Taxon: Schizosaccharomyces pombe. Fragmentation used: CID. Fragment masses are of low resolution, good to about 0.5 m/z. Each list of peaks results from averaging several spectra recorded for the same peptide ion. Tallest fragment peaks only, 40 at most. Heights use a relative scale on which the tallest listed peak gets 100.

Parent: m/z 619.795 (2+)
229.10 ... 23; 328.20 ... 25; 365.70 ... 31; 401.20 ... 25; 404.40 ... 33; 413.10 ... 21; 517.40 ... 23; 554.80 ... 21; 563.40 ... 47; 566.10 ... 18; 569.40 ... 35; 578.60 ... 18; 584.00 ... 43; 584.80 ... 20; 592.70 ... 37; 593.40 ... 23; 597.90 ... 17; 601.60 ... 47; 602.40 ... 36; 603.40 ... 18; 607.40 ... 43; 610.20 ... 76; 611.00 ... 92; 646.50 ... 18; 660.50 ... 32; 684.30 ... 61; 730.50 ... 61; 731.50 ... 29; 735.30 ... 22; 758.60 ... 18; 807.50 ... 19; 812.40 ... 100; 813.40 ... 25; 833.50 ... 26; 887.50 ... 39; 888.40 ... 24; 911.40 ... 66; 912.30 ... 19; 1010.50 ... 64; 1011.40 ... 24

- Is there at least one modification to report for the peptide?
  Yes, the peptide carries carbamidomethylation on C8.

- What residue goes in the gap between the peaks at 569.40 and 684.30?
  Here the gap is 114.90, a match for aspartate (D) with its residue mass of 115.03.

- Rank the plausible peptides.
  VEVVQDFC[Carbamidomethyl]SR
Posterior probability: 99%

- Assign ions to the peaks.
  y4 569.40, y5 684.30, y6 812.40, y7 911.40, y8 1010.50, b2 229.10, b3 328.20, parent-H2O(2+) 611.00, y6 isotope 813.40, y7 isotope 912.30, y8 isotope 1011.40

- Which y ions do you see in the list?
  y4, y5, y6, y7 and y8.

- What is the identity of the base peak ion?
  You are looking at y6 at m/z 812.40, which corresponds to the last 6 residues (QDFCSR), charge 1+.